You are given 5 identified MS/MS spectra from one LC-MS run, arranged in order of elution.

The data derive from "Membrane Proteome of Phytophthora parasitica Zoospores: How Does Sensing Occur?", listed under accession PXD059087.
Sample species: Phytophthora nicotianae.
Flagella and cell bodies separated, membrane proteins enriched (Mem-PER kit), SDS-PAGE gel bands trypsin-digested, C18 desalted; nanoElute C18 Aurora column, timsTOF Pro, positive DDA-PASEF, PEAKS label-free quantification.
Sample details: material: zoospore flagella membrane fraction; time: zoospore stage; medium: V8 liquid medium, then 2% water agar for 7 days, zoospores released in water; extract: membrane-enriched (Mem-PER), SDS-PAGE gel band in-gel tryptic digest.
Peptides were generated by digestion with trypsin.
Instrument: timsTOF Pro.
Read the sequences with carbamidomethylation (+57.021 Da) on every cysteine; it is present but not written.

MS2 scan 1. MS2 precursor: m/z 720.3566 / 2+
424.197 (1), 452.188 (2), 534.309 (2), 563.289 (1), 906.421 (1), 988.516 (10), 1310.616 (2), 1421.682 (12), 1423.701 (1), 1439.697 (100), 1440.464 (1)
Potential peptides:
* EGGAHPELDYVPR (confidence 90%)
Peak labels: a_5 424.197, b_5 452.188, y_4 534.309, y_9 2+ 563.289, y_8 988.516, prec 1439.697

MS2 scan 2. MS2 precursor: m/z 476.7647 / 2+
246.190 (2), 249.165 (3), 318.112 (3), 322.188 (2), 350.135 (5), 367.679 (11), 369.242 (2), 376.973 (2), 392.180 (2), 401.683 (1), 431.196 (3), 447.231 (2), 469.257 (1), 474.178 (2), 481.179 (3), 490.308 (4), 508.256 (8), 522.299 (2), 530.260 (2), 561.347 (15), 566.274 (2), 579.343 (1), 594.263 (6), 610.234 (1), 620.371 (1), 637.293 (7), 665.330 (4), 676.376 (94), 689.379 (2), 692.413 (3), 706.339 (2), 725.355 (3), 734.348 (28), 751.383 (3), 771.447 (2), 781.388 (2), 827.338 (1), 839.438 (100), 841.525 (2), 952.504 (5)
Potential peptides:
* IYDAMIVK (confidence 99%)
Peak labels: int DAM 318.112, int YDA 350.135, b_3 392.180, int DAMI 431.196, int YDAM 481.179, y_4 490.308, y_5 561.347, b_5 594.263, y_6 676.376, y_7 839.438

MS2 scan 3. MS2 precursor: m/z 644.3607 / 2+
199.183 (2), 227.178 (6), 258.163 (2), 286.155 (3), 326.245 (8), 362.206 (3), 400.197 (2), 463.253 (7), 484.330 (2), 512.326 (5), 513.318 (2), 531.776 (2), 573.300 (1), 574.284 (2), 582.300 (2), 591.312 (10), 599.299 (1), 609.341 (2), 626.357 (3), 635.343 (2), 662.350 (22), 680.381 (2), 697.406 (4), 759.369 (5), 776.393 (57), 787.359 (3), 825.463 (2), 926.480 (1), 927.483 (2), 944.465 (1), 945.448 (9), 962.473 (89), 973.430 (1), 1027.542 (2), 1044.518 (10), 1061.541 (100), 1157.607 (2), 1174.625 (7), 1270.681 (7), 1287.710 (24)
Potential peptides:
* LIVWNAQTTNK (confidence 99%)
Peak labels: a_2 199.183, b_2 227.178, int VW-CO 258.163, int VW 286.155, b_3 326.245, y_3 362.206, int VWN 400.197, y_4 463.253, a_4 484.330, b_4 512.326, y_5-H2O 573.300, y_5-NH3 574.284, y_5 591.312, b_5-NH3 609.341, y_6 662.350, b_6-NH3 680.381, b_6 697.406, y_7-NH3 759.369, y_7 776.393, b_7 825.463, y_8-H2O 944.465, y_8-NH3 945.448, y_8 962.473, y_9-NH3 1044.518, y_9 1061.541, y_10-NH3 1157.607, y_10 1174.625, prec 1287.710

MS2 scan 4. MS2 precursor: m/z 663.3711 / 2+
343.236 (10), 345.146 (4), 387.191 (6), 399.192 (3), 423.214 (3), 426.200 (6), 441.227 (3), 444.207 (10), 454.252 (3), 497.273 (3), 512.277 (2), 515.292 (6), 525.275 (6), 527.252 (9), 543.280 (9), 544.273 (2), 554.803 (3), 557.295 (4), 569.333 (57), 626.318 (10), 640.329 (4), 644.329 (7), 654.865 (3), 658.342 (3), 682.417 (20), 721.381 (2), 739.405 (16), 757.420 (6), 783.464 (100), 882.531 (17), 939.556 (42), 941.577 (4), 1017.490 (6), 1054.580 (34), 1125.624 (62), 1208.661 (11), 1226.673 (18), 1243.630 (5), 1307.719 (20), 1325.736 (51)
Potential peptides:
* VTADGVTIPEPVK (confidence 99%)
Peak labels: y_3 343.236, b_4 387.191, b_5-H2O 426.200, b_5 444.207, b_6-H2O 525.275, b_6 543.280, y_11-NH3 2+ 554.803, y_5 569.333, b_7-H2O 626.318, b_7 644.329, prec-NH3 2+ 654.865, y_6 682.417, b_8-H2O 739.405, b_8 757.420, y_7 783.464, y_8 882.531, y_9 939.556, y_10 1054.580, y_11 1125.624, y_12-H2O 1208.661, y_12 1226.673, prec 1325.736

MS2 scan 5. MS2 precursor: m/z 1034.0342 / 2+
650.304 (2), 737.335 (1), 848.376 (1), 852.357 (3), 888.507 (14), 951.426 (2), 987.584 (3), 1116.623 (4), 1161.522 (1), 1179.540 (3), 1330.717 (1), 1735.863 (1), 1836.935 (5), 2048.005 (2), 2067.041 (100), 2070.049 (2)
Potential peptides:
* VMTGGGFSDVEVPSELTLTK (confidence 90%)
Peak labels: b_7 650.304, b_8 737.335, b_9 852.357, y_8 888.507, b_10 951.426, y_9 987.584, y_10 1116.623, b_12-H2O 1161.522, b_12 1179.540, y_12 1330.717, y_17 1735.863, y_18 1836.935, prec 2067.041